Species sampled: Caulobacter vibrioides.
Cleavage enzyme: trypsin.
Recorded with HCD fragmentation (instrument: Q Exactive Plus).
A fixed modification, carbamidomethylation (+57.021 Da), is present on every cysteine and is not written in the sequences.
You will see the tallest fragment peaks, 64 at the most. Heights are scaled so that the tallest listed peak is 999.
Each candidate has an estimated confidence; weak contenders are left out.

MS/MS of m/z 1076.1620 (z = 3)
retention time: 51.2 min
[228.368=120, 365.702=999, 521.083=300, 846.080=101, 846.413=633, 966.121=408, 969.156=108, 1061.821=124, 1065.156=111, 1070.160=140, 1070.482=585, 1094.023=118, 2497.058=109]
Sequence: NTDGSTDYGILQINSRWWCNDGRTPGSR
ID confidence: 0.60
Explained peaks: 365.702 y7++, 966.121 y25+++, 1070.160 p-H2O+++, 1070.482 p-NH3+++, 2497.058 b21